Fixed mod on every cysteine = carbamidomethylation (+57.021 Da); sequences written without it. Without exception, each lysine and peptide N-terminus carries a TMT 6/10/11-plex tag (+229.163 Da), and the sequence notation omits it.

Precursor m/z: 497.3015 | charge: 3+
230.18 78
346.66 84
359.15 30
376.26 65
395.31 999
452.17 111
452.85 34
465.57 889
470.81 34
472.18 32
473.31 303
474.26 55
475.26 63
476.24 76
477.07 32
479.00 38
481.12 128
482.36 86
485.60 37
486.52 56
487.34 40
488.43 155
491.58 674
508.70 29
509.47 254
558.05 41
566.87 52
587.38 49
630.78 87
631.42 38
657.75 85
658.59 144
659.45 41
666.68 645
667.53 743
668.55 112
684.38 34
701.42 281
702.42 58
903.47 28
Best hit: KSDNNPK (confidence 99%)
Modifications: only the fixed ones
Elemental formula: C56[13C]12H115N14[15N]3O19
Calculated monoisotopic mass: 1488.8869 Da
Error: -2.8 ppm
Share of listed intensity explained: 43%
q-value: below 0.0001
Protein's organism: Rattus norvegicus
Neutral mass: 1488.883 Da
Matched peaks:
230.18 78 ?
346.66 84 ?
359.15 30 y1-17
376.26 65 y1
395.31 999 b3^2
452.17 111 y6^2 or b4^2
452.85 34 ?
465.57 889 ?
470.81 34 ?
472.18 32 ?
473.31 303 y2
474.26 55 y2+i
475.26 63 ?
476.24 76 ?
477.07 32 ?
479.00 38 ?
481.12 128 ?
482.36 86 ?
485.60 37 ?
486.52 56 ?
487.34 40 ?
488.43 155 ?
491.58 674 precursor-18^3
508.70 29 ?
509.47 254 b5^2
558.05 41 b6^2
566.87 52 ?
587.38 49 ?
630.78 87 ?
631.42 38 ?
657.75 85 ?
658.59 144 ?
659.45 41 ?
666.68 645 ?
667.53 743 ?
668.55 112 ?
684.38 34 y4-17
701.42 281 y4
702.42 58 y4+i
903.47 28 ?

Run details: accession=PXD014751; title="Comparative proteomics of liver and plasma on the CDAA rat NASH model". Organism: Rattus norvegicus. Sample details: strain: Han Wistar (RjHan:WI); time: 12 weeks on diet; diet: CDAA and CSAA animals mixed in one TMT plex. Proteins were digested with trypsin. Tandem mass spectra were obtained on Orbitrap Fusion Lumos by means of CID fragmentation. Low-resolution MS/MS; allow 0.5 m/z on fragment masses.